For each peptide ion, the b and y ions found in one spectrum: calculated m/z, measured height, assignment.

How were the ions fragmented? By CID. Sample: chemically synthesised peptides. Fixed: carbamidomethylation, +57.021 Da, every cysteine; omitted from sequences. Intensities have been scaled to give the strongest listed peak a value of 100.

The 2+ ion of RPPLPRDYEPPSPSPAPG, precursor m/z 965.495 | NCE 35
{1773.88, 5} = y17
{1686.86, 1} = b15
{1676.83, 16} = y16
{1589.81, 1} = b14
{1579.78, 1} = y15
{1466.69, 3} = y14
{1405.72, 1} = b12
{1369.64, 1} = y13
{1318.69, 1} = b11
{1221.64, 1} = b10
{1213.54, 1} = y12
{1124.58, 37} = b9
{1098.51, 15} = y11
{995.54, 12} = b8
{935.45, 4} = y10
{927.98, 4} = b17(2+)
{887.44, 5} = y17(2+)
{879.45, 8} = b16(2+)
{843.93, 2} = b15(2+)
{838.92, 1} = y16(2+)
{832.48, 18} = b7
{806.40, 100} = y9
{795.41, 3} = b14(2+)
{790.39, 2} = y15(2+)
{751.89, 1} = b13(2+)
{717.45, 4} = b6
{709.35, 2} = y8
{703.36, 2} = b12(2+)
{685.32, 2} = y13(2+)
{659.85, 6} = b11(2+)
{612.30, 1} = y7
{611.32, 1} = b10(2+)
{562.80, 1} = b9(2+)
{561.35, 2} = b5
{525.27, 6} = y6
{464.30, 2} = b4
{428.21, 1} = y5
{351.21, 1} = b3
{341.18, 2} = y4

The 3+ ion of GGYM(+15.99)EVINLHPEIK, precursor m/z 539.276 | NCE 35
{1356.63, 1} = b12
{1338.71, 1} = y11
{1191.67, 1} = y10
{1130.53, 1} = b10
{1062.63, 1} = y9
{993.47, 2} = b9
{963.56, 2} = y8
{880.39, 2} = b8
{850.48, 5} = y7
{779.90, 1} = y13(2+)
{766.34, 8} = b7
{751.39, 14} = y12(2+)
{736.44, 13} = y6
{735.36, 2} = b13(2+)
{678.82, 29} = b12(2+)
{669.86, 100} = y11(2+)
{653.26, 10} = b6
{623.35, 9} = y5
{614.29, 1} = b11(2+)
{596.34, 34} = y10(2+)
{565.77, 3} = b10(2+)
{554.19, 5} = b5
{531.82, 17} = y9(2+)
{486.29, 19} = y4
{425.74, 24} = y7(2+)
{425.15, 12} = b4
{389.24, 2} = y3
{368.72, 7} = y6(2+)
{312.18, 4} = y5(2+)
{278.11, 11} = b3
{260.20, 22} = y2
{195.12, 1} = y3(2+)
{147.11, 1} = y1

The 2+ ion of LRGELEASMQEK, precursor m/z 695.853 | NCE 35
{1277.62, 1} = y11
{1244.59, 95} = b11
{1121.51, 48} = y10
{1115.55, 100} = b10
{1064.49, 4} = y9
{987.49, 83} = b9
{935.45, 27} = y8
{856.45, 49} = b8
{822.37, 18} = y7
{769.42, 53} = b7
{698.38, 15} = b6
{639.31, 15} = y11(2+)
{622.29, 46} = y5
{569.34, 29} = b5
{561.26, 1} = y10(2+)
{558.28, 7} = b10(2+)
{535.25, 23} = y4
{494.25, 4} = b9(2+)
{468.23, 1} = y8(2+)
{456.26, 38} = b4
{404.21, 11} = y3
{385.21, 4} = b7(2+)
{347.17, 3} = y6(2+)
{327.21, 2} = b3
{276.16, 16} = y2
{270.19, 14} = b2

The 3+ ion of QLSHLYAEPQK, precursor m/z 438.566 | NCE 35
{942.47, 2} = b8
{848.45, 3} = y7
{813.43, 1} = b7
{735.37, 17} = y6
{593.32, 6} = y10(2+)
{584.29, 8} = b10(2+)
{579.32, 3} = b5
{572.30, 89} = y5
{536.77, 68} = y9(2+)
{520.26, 3} = b9(2+)
{501.27, 27} = y4
{493.26, 5} = y8(2+)
{466.24, 7} = b4
{424.73, 37} = y7(2+)
{372.22, 100} = y3
{368.19, 7} = y6(2+)
{329.18, 1} = b3
{290.17, 4} = b5(2+)
{286.66, 10} = y5(2+)
{275.17, 1} = y2
{251.14, 3} = y4(2+)
{242.15, 7} = b2
{233.62, 1} = b4(2+)
{186.62, 12} = y3(2+)
{147.11, 7} = y1